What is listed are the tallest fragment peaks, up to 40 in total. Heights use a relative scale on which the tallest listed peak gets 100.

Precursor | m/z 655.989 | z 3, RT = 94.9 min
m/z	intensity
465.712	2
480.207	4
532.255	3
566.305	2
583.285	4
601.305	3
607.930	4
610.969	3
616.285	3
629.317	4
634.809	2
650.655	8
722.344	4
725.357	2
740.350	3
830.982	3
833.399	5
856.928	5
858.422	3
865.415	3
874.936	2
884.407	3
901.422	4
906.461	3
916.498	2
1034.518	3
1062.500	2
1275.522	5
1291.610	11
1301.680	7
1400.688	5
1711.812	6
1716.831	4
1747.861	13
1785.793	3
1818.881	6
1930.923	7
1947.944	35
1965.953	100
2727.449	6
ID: FASFIDKVQFLEQQNK, carrying an aluminium ion in place of three protons (+23.958 Da) at an undetermined site
Confidence: 0.30
Competing matches: anything else [0.70]
Neutral mass: 1964.945 Da
Fragment ions: 465.712 -> y7++; 566.305 -> b5; 634.809 -> y10-NH3++; 725.357 -> b12++; 865.415 -> y14-H2O++; 901.422 -> b15-H2O++; 1400.688 -> y11; 1747.861 -> y14; 1818.881 -> y15

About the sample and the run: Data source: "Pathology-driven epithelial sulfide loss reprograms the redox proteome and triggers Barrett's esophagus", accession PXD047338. The sample was prepared from Homo sapiens. The sample: material: esophageal biopsy. The proteins were cleaved with trypsin. Recorded on timsTOF Pro 2.